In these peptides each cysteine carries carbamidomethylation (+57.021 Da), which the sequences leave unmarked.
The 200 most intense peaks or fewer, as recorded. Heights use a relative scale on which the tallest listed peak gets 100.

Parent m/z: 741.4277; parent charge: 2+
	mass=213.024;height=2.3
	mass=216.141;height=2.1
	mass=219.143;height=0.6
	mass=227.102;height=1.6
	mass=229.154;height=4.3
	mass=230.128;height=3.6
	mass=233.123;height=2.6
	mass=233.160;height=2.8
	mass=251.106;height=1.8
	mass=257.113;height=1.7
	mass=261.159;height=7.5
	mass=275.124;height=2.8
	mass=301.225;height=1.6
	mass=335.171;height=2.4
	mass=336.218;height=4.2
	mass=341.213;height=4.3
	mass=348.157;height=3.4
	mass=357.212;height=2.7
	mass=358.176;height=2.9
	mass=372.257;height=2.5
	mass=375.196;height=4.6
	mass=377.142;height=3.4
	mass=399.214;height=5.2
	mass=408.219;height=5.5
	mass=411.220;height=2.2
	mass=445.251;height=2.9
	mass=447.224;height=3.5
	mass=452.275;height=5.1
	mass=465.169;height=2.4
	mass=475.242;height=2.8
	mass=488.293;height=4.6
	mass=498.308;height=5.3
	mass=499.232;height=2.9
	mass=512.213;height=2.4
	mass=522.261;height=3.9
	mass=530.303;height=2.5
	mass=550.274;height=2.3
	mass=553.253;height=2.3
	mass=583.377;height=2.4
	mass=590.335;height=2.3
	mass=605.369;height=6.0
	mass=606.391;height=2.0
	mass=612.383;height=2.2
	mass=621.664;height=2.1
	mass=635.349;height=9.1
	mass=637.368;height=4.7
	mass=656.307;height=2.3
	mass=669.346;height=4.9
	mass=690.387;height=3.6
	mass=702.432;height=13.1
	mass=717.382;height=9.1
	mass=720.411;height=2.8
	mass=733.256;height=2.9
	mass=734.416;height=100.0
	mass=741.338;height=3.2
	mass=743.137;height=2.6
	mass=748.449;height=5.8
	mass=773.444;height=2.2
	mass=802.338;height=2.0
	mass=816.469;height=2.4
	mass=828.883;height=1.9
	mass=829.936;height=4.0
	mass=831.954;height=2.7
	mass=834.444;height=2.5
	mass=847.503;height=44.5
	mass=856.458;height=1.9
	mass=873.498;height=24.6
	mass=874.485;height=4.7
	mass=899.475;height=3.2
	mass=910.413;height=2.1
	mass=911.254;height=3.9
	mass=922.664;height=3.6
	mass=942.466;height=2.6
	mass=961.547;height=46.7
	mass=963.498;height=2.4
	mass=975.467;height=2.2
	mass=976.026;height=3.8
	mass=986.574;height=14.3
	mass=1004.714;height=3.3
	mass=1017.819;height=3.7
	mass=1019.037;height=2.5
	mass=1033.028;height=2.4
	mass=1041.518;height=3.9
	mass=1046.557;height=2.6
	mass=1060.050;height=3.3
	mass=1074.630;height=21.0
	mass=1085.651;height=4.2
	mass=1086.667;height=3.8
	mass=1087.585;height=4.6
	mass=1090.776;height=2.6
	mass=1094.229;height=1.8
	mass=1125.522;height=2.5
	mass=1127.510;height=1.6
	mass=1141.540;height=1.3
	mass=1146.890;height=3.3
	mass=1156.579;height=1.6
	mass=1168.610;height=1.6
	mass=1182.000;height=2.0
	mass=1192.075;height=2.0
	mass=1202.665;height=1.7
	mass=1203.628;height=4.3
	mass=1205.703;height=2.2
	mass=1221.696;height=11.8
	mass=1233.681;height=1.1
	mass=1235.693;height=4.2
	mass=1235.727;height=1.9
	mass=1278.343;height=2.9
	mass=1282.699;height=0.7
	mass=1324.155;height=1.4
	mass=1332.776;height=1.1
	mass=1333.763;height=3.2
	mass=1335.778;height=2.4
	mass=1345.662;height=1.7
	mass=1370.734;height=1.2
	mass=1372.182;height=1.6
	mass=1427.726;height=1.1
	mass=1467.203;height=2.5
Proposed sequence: YSQKKIPYSIVR, probability 0.80; or none of these, probability 0.20
Neutral mass: 1480.841 Da
Explained peaks: y5 = 637.368, y6 = 734.416, y7 = 847.503, y8(2+) = 488.293, b2 = 251.106, b5 = 635.349, b6 = 748.449, y6-NH3 = 717.382, int. PYS = 348.157

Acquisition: The specimen is from Mus musculus. Sample conditions: material: sperm from caudal epididymis; time: 8 weeks old; multiplexed genotypes: Tmem232 knockout and wild type. Proteolysis was carried out with trypsin. Run on timsTOF Pro. Charge deconvolution was applied to those fragments whose charge was readable.